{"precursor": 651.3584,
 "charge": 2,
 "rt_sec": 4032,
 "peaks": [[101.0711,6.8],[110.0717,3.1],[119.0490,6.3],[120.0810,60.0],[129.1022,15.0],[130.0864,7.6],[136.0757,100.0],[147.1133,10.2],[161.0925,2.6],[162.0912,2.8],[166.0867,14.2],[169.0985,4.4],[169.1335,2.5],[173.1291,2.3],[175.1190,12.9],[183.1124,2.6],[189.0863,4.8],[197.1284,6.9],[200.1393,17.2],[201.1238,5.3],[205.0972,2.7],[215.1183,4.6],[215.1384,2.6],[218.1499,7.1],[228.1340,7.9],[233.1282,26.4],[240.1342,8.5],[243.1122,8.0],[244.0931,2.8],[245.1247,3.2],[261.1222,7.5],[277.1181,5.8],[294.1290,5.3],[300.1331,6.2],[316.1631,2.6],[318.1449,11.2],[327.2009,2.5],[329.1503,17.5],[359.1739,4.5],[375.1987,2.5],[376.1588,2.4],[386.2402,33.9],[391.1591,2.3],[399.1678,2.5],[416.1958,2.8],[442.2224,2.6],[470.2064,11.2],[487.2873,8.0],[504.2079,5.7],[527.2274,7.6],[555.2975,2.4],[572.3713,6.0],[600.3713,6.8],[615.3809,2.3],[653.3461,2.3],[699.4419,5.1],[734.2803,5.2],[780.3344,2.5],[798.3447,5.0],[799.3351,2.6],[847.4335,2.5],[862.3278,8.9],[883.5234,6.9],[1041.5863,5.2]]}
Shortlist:
#1 [+42.0106]-AFGADVVLTPAAK: 0.85
PTMs: acetylation on the N-terminus
Chemical formula: C60H96N14O18
Explained intensity: 46%
Cleavages seen: 9 of 12
Source protein: Tryptophan synthase beta chain-like PALP domain-containing protein (PTTT1_LOCUS30265, A0A8J9T8I4)
Taxon: Phaeodactylum tricornutum
Residues whose order the peaks leave open: A1-F2, A4-D5, P10-A11
Annotation: 147.1133 y1 | 218.1499 y2 | 386.2402 y4 | 487.2873 y5 | 600.3713 y6 | 699.4419 y7 | 1041.5863 y11 | 261.1222 b2 | 318.1449 b3 | 504.2079 b5 | 129.1022 y1-18 | 130.0864 y1-17 | 200.1393 y2-18 | 201.1238 y2-17 | 243.1122 b2-18 | 300.1331 b3-18 | 233.1282 a2 | 240.1342 int(PAA) | 244.0931 int(GAD) | 391.1591 int(FGAD) | 120.0810 Imm-F

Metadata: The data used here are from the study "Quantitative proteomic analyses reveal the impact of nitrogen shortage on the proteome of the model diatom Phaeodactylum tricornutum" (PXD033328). The sample analysed here came from Phaeodactylum tricornutum. The sample: strain: Pt1 CCMP2561; material: cells; time: 7 days. The proteins were cleaved with trypsin. Acquired on Q Exactive HF with HCD.